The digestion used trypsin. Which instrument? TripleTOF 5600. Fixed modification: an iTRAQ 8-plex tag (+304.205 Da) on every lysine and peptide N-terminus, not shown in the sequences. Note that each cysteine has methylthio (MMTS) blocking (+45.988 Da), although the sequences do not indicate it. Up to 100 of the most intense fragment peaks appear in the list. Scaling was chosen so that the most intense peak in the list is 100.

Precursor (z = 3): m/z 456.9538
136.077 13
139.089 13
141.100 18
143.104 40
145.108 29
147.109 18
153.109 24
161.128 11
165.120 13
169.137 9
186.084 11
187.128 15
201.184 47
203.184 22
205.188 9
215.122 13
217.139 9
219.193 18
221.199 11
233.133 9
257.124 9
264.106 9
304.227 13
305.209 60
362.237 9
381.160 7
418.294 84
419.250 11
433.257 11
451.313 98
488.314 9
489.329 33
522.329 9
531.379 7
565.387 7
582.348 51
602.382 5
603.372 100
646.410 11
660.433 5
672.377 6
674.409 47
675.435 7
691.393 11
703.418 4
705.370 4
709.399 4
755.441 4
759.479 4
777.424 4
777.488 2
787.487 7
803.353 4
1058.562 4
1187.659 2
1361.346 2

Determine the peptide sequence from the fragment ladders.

Precursor at m/z 456.9538 and 3+, hence neutral mass 1367.840 Da.

For the b series, read from the N-terminus and start from a proton (1.007):
b1 418.294: +417.287 = L/I with the terminal +304.21
b2 489.329: +71.035 = A
b3 603.372: +114.043 = N
b4 674.409: +71.037 = A
b5 787.487: +113.078 = L/I
Delta (MH+ - H2O - last b): 563.35 = a gap (could be K(+304.21) + M, in either order)

Partial sequence: LANAL[563.35 Da]. Any L could be I.

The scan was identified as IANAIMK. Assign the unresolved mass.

The gap of 563.35 is MK(itraq8), calculated 563.341.
Total: 1367.842 Da calculated, 1367.840 Da from the precursor.

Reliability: 98%
Interpreted peaks:
b3 603.372
y1 451.313
b1 418.294
cleaved tag 305.209
y2 582.348
b4 674.409
b2 489.329
a4 646.410
int(AN) 186.084
int(ANA) 257.124
b5 787.487